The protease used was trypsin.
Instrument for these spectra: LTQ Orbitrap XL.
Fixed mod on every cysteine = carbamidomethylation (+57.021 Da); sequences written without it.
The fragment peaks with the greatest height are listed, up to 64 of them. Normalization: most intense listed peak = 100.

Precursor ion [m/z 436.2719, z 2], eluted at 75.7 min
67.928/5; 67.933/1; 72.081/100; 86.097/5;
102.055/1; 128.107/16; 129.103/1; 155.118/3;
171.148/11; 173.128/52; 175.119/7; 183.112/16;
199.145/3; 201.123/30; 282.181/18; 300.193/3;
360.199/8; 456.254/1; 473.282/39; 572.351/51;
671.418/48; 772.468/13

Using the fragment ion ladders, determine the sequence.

The precursor, m/z 436.2719 with charge state 2+, has neutral mass 870.529 Da.

For the y series, read from the C-terminus and start from water plus a proton (19.018):
y1 175.119: +156.101 = R
y3 360.199: +185.080 = maybe A + N, or G + Q; order not shown
y4 473.282: +113.083 = L/I
y5 572.351: +99.069 = V
y6 671.418: +99.067 = V
y7 772.468: +101.050 = T
Beyond the last y ion, up to the whole peptide (MH+): 99.07 = V

b-ion series, N-terminus onward, starting at 1.007 (a proton):
b2 201.123: +200.116 = maybe L/I + S, or T + V; order not shown
b3 300.193: +99.070 = V

Putting the steps together: VTVVL<185.080>R. This is not a full sequence. Leu and Ile weigh the same, so both are written L.

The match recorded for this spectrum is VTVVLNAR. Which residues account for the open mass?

NA weighs 185.080, for the gap of 185.080.
The whole peptide comes to 870.529 Da, against 870.529 measured.

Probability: 0.99
Identified fragments: 175.119 [y1]; 360.199 [y3]; 473.282 [y4]; 572.351 [y5]; 671.418 [y6]; 772.468 [y7]; 201.123 [b2]; 300.193 [b3]; 456.254 [y4-NH3]; 183.112 [b2-H2O]; 282.181 [b3-H2O]; 173.128 [a2]; 171.148 [internal-VV-CO]; 199.145 [internal-VV]; 72.081 [V immonium]; 86.097 [L/I immonium]